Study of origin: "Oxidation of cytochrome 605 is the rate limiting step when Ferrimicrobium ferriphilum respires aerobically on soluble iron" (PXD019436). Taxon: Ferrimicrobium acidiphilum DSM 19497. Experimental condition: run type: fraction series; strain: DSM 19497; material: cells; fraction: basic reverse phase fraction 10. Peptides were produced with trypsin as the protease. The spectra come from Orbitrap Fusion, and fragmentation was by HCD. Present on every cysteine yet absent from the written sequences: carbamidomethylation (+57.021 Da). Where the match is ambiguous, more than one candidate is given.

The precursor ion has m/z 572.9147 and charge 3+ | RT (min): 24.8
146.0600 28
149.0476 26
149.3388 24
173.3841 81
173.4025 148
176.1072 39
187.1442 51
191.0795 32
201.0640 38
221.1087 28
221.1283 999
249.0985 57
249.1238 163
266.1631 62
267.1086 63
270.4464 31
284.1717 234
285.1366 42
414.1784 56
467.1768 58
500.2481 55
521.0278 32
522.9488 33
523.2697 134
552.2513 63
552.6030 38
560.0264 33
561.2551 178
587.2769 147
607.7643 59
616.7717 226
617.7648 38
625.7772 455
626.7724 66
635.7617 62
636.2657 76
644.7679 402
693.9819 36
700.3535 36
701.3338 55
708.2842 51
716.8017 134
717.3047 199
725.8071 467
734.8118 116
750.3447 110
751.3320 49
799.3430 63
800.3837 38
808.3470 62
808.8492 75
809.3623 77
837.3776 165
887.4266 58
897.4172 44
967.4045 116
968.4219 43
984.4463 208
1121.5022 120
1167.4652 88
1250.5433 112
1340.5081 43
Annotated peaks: y2 284.1717; y4 500.2481; y5 587.2769; y6 750.3447; y7 837.3776; y8 984.4463; y9 1121.5022; y9²⁺ 561.2551; y10 1250.5433; y10²⁺ 625.7772; y11²⁺ 734.8118; y12²⁺ 808.3470; b2 249.1238; b7 967.4045; y2-H2O 266.1631; y5-H2O²⁺ 285.1366; y9-H2O²⁺ 552.2513; y10-H2O²⁺ 616.7717; y11-H2O²⁺ 725.8071; y12-H2O²⁺ 799.3430; b11-H2O²⁺ 708.2842; a2 221.1283; internal-EH-H2O 249.0985; internal-EH 267.1086; internal-EHF 414.1784; internal-YSTD 467.1768; y12²⁺ 13C 808.8492
Peptide candidates:
* TFW[Dioxidation]EHFSYSTDHK [90%]
PTMs: dioxidation on W3 | Error: +0.4 ppm | Share of listed intensity explained: 65% | Bonds covered: 10 of 12 | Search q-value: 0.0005